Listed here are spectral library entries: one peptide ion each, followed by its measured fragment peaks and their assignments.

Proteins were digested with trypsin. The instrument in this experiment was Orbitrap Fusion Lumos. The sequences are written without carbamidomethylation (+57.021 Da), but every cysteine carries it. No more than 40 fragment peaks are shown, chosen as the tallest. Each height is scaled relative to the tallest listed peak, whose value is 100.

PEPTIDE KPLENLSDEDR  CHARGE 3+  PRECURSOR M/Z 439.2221
110.0712:14
120.0806:46
129.1019:35
130.0857:13
147.1124:23
158.0919:12 y_1-NH3
175.0867:13
175.1187:54 y_1
180.1017:17
187.1438:13
199.1800:71
203.1025:18
207.1121:19
217.0798:18
227.1761:16
231.0960:15
273.1190:15 y_2-NH3
290.1452:26 y_2
293.1307:16
366.2245:14
416.2952:14
419.1874:46 y_3
515.3644:17
519.2510:37
532.2924:23
534.2144:62 y_4
561.2996:14
565.2979:35 b_5-NH3
582.3221:67 b_5
618.3445:13
621.2461:69 y_5
644.4043:30
645.3780:14
646.3735:40
650.2898:100
660.3642:11
695.4111:15 b_6
731.4411:46
763.3788:28
765.3820:13
Estimated confidence: very strong

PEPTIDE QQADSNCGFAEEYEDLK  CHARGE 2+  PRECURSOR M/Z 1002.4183
101.0707:14 a_1
128.0818:17
129.0656:31
129.1019:24 y_1-H2O
130.0862:19 y_1-NH3
136.0754:19 immonium Y
146.0921:33
147.1124:38 y_1
211.1183:14
212.1028:18
239.1138:28 b_2-H2O
240.0973:100 b_2-NH3
257.1237:33 b_2
260.1960:70 y_2
274.1012:13 int. ADS
293.1131:21 int. EY
310.1502:17 b_3-H2O
311.1335:43 b_3-NH3
330.1284:13 int. AEE
375.2224:43 y_3
408.1377:49 int. YED
425.1784:26 b_4-H2O
426.1634:28 b_4-NH3
504.2655:35 y_4
513.1957:12 b_5-NH3
537.1872:12
609.2203:16
667.3288:57 y_5
737.2600:15
778.3568:13 y_6-H2O
787.2679:20 b_7-NH3
796.3712:41 y_6
925.4136:38 y_7
991.3710:16
996.4472:64 y_8
1143.5186:20 y_9
1200.5410:50 y_10
1319.4930:17 b_12-H2O
1360.5620:24 y_11
1986.8169:14
Estimated confidence: very strong

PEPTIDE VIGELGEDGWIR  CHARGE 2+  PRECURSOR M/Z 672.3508
129.1019:1
159.0759:1 int. GE-CO
171.1127:3 int. IG
175.1186:8 y_1
185.1645:55 a_2
187.0709:4 int. GE
213.1594:16 b_2
243.1336:1 int. EL
270.1799:9 b_3
286.1397:1
288.2026:2 y_2
300.1543:14 int. IGE
354.2018:1
371.2296:4 a_4
385.2431:1
399.2231:6 b_4
413.2379:2 int. IGEL
484.3124:1
531.3028:27 y_4
646.3293:12 y_5
775.3715:6 y_6
815.3669:2 y_7-NH3
829.4400:2
832.3933:53 y_7
844.3433:1
945.4760:39 y_8
1056.5045:1 b_10
1074.5164:7 y_9
1113.5334:3 y_10-H2O
1114.5216:3 y_10-NH3
1131.5404:100 y_10
1244.6226:2 y_11
1245.6467:2
Estimated confidence: very strong

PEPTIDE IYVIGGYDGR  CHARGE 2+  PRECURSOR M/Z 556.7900
101.0706:2
110.0709:3
129.1023:7
136.0754:48 immonium Y
175.1187:4 y_1
185.1642:10 int. VI-CO
203.1213:5
213.1592:4 int. VI
223.1184:2
231.1156:13
232.1398:31 y_2
233.1284:3
235.1436:9 int. YV-CO
249.1591:73 a_2
261.1219:3
263.1382:6 int. YV
277.1539:89 b_2
299.1381:3
317.2189:4
327.1333:2
330.1397:2 y_3-NH3
341.1822:2
376.1706:2
376.2218:22 b_3
394.1803:3
425.2129:4
475.2163:2
510.3059:2
520.2863:32
529.2938:4
538.2993:11
567.2510:14 y_5
607.2472:4 y_6-NH3
615.8120:2
624.2720:100 y_6
720.3303:2 y_7-NH3
737.3557:93 y_7
836.4242:90 y_8
869.4664:5
999.4880:17 y_9
Estimated confidence: very strong